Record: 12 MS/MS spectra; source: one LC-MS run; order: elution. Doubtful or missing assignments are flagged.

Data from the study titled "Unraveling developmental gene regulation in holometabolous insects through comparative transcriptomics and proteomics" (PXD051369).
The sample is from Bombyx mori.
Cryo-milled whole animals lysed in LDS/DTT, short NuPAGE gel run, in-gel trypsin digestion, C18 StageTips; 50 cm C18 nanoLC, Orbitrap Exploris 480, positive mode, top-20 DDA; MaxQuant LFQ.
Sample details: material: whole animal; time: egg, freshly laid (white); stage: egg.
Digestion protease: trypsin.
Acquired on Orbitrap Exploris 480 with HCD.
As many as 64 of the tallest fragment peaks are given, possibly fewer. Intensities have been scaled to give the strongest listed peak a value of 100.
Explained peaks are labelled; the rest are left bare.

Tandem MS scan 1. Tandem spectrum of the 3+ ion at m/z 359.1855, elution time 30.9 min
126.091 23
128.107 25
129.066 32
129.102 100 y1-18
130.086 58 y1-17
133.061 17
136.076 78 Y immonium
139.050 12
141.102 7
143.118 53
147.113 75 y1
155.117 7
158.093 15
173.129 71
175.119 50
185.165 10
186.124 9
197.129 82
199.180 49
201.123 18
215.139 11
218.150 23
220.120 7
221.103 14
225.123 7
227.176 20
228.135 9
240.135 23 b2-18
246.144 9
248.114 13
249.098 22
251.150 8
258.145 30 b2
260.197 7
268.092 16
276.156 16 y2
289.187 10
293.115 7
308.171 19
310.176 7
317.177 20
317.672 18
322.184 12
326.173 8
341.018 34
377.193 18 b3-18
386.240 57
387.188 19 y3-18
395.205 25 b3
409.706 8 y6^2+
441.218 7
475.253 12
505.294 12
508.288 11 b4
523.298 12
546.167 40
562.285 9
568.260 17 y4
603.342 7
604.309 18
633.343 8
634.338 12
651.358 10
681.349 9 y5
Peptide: [+42.0106]-SKHLYEEK
Estimated confidence: fair
Other candidates: SK[+42.0106]HLYEEK - speculative

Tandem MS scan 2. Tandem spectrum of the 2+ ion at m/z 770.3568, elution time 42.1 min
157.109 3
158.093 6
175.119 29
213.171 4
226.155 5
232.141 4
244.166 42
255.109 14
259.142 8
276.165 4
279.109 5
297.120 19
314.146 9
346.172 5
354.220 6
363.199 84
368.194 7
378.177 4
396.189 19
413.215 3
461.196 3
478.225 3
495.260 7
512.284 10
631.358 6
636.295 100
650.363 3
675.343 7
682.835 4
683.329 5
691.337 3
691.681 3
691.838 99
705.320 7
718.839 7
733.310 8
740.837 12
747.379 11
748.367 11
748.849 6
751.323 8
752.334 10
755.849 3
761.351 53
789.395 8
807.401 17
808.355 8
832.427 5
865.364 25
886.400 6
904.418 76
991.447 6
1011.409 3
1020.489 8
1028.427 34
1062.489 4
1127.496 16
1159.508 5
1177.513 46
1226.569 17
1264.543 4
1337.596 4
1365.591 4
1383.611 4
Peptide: no peptide assigned

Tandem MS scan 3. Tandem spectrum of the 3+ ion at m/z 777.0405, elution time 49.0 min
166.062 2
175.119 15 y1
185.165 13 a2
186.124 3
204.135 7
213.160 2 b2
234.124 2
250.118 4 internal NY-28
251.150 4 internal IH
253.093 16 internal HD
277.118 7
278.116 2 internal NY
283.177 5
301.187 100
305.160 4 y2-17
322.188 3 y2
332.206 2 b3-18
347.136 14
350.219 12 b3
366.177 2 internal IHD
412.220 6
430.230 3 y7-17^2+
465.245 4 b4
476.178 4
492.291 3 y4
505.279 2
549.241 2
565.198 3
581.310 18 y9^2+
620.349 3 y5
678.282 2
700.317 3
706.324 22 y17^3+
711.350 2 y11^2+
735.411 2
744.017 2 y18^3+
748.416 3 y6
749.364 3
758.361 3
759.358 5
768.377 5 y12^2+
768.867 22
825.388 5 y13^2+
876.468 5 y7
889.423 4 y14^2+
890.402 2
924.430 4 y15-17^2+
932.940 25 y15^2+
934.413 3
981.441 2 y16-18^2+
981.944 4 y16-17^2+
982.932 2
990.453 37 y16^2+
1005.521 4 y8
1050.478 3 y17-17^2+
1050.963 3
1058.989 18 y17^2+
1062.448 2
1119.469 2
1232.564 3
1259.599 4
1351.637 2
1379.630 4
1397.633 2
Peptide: VIHDSQNNYD[-18.0106]REQQQGLFR
Estimated confidence: good
Other candidates: none found
Protein match: Vitellogenin (VG, Q27309); Protein positions: 156-174

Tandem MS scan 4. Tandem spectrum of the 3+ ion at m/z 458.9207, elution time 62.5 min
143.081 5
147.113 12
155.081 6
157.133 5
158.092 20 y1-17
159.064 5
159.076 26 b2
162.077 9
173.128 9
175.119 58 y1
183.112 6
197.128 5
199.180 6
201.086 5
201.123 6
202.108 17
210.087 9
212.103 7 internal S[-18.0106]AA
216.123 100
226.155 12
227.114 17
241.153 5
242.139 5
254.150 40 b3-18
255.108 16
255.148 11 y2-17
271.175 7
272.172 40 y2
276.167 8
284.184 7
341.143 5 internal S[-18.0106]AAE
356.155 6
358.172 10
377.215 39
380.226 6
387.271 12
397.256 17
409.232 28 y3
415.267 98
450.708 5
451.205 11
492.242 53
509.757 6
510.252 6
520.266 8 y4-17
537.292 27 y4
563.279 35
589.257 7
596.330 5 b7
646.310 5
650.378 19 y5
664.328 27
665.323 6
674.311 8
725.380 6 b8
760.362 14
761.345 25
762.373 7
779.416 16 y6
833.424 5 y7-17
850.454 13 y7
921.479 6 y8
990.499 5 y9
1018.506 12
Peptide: SAILS[-18.0106]AAELQHPR
Estimated confidence: tentative
Other candidates: S[-18.0106]AILSAAELQHPR - speculative

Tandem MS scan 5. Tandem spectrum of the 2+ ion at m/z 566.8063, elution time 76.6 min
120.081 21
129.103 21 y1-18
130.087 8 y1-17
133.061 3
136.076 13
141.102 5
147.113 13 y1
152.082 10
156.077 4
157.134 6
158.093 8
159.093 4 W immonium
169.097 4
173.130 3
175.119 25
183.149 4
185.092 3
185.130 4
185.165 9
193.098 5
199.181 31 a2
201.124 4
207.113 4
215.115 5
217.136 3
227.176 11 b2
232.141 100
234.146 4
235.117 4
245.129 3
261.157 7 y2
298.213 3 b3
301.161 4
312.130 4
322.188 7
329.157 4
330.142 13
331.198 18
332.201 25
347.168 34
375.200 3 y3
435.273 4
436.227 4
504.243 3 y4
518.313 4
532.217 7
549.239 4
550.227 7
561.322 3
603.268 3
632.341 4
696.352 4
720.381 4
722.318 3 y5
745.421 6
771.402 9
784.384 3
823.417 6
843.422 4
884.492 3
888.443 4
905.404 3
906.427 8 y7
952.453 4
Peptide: LIALW[+31.9898]ENNK
Estimated confidence: fair
Other candidates: none found

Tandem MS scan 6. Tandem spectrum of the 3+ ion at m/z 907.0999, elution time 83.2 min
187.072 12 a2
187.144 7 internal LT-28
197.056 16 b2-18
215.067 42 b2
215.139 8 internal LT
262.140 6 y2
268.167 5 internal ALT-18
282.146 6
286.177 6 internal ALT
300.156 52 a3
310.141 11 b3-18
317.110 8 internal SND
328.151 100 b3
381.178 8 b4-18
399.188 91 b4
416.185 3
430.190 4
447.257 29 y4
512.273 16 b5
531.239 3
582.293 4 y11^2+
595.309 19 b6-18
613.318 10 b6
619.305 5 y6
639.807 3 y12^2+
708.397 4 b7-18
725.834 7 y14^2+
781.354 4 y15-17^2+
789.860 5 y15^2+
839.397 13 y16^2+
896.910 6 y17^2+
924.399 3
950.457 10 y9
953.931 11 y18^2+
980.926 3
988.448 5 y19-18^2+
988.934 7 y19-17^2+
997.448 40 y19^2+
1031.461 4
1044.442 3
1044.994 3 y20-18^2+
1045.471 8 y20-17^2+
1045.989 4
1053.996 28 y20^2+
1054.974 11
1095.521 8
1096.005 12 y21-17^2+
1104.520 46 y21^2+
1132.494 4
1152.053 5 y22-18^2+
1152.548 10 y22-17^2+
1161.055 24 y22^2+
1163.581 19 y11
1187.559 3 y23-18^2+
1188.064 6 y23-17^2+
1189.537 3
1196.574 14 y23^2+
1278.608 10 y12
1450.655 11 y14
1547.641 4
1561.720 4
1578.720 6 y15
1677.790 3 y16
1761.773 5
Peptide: [+42.0106]-DGLALTLSNDVQGDDGRPAYGDGKDK
Estimated confidence: good
Other candidates: none found

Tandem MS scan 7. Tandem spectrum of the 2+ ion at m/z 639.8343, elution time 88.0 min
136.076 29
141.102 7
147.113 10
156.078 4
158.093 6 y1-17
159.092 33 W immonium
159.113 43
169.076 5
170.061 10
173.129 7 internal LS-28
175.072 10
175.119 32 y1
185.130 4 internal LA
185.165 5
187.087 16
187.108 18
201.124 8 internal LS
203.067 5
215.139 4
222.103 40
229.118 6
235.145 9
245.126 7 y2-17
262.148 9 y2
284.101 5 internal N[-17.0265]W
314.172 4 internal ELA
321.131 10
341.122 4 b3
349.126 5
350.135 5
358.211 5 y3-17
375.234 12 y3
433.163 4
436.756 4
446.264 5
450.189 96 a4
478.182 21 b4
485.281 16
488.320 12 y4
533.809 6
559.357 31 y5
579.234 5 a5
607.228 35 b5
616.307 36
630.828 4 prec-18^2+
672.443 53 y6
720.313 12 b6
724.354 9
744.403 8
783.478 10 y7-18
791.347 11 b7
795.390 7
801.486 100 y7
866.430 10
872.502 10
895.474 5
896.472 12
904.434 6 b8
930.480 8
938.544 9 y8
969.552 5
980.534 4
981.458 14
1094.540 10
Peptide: GN[-17.0265]WHELAILSR
Estimated confidence: fair
Other candidates: none found

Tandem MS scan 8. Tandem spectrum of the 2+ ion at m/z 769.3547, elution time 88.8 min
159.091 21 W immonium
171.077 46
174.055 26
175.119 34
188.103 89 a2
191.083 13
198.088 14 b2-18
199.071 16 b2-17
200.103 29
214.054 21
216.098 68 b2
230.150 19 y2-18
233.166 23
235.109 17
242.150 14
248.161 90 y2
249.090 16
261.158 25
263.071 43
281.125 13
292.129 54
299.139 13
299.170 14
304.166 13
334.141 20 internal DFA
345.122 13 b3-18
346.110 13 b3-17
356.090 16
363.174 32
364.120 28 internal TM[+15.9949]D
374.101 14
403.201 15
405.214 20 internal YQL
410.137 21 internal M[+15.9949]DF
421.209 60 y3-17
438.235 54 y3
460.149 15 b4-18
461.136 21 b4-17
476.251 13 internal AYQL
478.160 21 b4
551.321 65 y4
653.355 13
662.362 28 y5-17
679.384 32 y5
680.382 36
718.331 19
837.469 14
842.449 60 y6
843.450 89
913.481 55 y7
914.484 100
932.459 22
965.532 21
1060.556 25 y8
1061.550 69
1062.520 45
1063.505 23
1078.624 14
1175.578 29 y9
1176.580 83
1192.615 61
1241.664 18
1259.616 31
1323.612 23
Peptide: NTM[+15.9949]DFAYQLW[+3.9949]TK
Estimated confidence: good
Other candidates: none found

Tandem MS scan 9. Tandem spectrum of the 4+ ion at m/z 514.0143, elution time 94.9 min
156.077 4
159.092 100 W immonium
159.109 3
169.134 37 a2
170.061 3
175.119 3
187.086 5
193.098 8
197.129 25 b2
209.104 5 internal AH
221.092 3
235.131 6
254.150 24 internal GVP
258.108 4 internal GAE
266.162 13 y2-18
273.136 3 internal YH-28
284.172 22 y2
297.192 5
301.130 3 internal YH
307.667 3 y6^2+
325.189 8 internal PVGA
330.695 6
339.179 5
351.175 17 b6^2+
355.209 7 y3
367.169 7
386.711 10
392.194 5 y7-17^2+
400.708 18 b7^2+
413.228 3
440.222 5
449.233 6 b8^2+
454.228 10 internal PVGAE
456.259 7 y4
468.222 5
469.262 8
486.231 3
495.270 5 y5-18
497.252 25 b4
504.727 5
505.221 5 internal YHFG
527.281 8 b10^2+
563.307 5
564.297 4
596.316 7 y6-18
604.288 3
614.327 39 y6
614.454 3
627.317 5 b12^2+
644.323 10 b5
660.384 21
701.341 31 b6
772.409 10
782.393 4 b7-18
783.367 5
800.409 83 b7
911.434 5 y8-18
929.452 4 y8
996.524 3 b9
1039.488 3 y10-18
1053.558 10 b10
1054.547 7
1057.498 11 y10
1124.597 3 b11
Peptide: [+26.0157]-VAYHFGVPVGAEWTGTAHK
Estimated confidence: good
Other candidates: none found

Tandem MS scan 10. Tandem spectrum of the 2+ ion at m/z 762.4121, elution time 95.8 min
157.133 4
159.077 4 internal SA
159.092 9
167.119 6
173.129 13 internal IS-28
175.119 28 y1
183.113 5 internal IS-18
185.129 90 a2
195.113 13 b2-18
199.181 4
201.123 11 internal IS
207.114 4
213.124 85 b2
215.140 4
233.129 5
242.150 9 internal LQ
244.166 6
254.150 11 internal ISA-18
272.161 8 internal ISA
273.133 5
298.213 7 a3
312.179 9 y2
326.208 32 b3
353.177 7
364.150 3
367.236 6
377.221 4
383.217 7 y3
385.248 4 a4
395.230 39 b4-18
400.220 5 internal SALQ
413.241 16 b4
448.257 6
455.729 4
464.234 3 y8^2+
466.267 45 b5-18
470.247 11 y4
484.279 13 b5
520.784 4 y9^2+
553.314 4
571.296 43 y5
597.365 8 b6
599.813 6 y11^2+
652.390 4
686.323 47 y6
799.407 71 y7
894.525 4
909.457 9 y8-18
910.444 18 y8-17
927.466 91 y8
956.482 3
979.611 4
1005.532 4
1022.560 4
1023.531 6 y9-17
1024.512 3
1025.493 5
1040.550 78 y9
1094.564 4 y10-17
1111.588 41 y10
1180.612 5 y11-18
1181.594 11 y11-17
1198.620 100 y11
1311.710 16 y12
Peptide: [+42.0106]-GLISALQLDTSAHR
Estimated confidence: good
Other candidates: none found

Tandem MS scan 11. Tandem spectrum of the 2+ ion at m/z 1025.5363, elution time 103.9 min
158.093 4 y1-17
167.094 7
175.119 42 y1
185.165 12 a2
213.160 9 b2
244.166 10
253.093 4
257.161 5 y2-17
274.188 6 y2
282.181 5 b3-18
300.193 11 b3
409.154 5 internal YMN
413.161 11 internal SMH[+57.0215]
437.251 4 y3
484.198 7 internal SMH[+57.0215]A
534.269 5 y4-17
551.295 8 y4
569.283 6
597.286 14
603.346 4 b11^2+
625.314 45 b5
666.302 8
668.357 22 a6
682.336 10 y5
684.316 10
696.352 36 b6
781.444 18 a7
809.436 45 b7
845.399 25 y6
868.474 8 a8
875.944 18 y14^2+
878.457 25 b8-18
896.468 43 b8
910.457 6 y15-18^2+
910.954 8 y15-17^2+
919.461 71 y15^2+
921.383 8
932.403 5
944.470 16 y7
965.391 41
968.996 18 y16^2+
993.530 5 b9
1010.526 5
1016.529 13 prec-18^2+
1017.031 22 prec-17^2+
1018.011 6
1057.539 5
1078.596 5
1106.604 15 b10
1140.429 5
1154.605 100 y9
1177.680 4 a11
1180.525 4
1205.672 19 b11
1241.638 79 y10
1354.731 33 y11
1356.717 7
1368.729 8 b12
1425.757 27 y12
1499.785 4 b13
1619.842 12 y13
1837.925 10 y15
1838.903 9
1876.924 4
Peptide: IVSMH[+57.0215]ALSPIVYMNYVR
Estimated confidence: good
Other candidates: none found
Protein match: Egg-specific protein (693022, Q17219); Protein positions: 348-364

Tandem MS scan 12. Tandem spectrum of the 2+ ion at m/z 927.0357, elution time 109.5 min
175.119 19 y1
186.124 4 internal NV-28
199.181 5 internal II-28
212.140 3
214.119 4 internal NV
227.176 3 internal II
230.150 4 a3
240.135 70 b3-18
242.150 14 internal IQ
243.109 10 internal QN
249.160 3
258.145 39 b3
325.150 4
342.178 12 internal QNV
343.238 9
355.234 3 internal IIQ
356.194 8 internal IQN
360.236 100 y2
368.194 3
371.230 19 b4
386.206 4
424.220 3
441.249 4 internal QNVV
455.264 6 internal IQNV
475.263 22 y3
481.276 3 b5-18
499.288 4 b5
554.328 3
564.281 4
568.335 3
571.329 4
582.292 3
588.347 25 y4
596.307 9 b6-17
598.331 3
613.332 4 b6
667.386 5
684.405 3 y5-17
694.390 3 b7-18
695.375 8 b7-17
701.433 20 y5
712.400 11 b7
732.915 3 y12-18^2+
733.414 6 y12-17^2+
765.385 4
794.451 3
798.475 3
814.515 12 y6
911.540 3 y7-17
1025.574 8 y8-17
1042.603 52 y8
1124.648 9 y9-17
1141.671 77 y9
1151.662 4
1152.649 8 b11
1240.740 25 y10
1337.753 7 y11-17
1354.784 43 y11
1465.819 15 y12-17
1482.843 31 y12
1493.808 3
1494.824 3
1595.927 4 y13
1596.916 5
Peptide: GSIIQNVVNNLIIDK[+57.0215]R
Estimated confidence: good
Other candidates: none found